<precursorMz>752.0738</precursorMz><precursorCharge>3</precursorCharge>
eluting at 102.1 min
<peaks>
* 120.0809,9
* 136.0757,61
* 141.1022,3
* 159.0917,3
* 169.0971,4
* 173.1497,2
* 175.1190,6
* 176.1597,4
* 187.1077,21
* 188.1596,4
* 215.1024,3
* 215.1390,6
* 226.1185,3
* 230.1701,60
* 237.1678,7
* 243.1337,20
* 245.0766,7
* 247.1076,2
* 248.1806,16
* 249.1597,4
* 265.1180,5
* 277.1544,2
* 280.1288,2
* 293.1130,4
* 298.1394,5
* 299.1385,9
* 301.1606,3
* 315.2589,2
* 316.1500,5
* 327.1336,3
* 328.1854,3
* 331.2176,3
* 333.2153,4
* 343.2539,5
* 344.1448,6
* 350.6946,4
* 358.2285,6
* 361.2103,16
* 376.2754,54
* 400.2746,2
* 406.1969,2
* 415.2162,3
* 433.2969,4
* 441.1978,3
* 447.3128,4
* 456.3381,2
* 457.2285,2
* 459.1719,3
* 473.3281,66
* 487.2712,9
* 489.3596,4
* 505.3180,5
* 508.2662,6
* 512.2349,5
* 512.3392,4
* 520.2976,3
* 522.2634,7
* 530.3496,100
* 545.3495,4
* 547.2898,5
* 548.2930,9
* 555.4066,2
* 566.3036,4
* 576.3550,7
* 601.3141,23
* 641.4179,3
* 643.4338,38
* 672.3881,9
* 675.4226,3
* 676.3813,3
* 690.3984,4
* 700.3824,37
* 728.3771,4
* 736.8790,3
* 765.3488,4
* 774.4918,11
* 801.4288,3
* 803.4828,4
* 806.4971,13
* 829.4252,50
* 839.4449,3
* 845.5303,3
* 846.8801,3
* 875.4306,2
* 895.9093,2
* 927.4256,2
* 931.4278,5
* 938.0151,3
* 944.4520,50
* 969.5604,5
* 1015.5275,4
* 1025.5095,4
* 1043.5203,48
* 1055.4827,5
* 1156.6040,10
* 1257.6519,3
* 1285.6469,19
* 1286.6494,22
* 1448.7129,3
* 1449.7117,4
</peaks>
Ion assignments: 376.2754 = y1 +K[TMT6plex], 473.3281 = y2 +P, 237.1678 = y2^2, 530.3496 = y3 +G, 643.4338 = y4 +L, 806.4971 = y5 +Y, 969.5604 = y6 +Y, 358.2285 = b1 +[TMT6plex]-Q, 487.2712 = b2 +E, 601.3141 = b3 +N, 700.3824 = b4 +V, 829.4252 = b5 +E, 944.4520 = b6 +D, 1043.5203 = b7 +V, 1156.6040 = b8 +L, 1285.6469 = b9 +E, 1448.7129 = b10 +Y, 512.3392 = y3-H2O, 927.4256 = b6-NH3, 1025.5095 = b7-H2O, 672.3881 = a4, 801.4288 = a5, 1015.5275 = a7, 1257.6519 = a9, 187.1077 = int(DV-CO), 215.1024 = int(DV), 215.1390 = int(LE-CO), 243.1337 = int(LE), 245.0766 = int(ED), 249.1597 = int(YL-CO), 265.1180 = int(EY-CO), 277.1544 = int(YL), 293.1130 = int(EY), 299.1385 = int(YY-CO), 327.1336 = int(YY), 328.1854 = int(DVL), 344.1448 = int(VED), 406.1969 = int(LEY), 457.2285 = int(EDVL), 136.0757 = imm Y, 230.1701 = tag ion, 1286.6494 = b9+i, 1449.7117 = b10+i
Ranking:
#1 [TMT6plex]-QENVEDVLEYYLGPK[TMT6plex] (secure)
Chemical formula: C97[13C]8H162N20[15N]2O32 | Calculated monoisotopic mass: 2253.1935 Da | Share of listed intensity explained: 76% | Cleavages seen: 14 of 14 | Measured neutral mass: 2253.200 Da | Order not shown by the fragments: none

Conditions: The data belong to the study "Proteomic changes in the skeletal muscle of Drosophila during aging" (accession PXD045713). The specimen is from Drosophila melanogaster. The study asks how the skeletal muscle proteome of Drosophila changes with age, as part of work on the ubiquitin-conjugating enzyme UBE2D/eff in proteostasis. Thoraces from young (1-week) and old (8-week) male w1118 flies (5 biological replicates each) were TMT-labelled, pooled and fractionated, so every run holds all samples. Conditions of this sample: run type: fraction series; strain: w1118; material: thorax (skeletal muscle), male; mixed conditions: age 1 week and 8 weeks; fraction: 13. Protein cleavage by trypsin. Mass spectrometer: Orbitrap Fusion. Fragmentation method: HCD.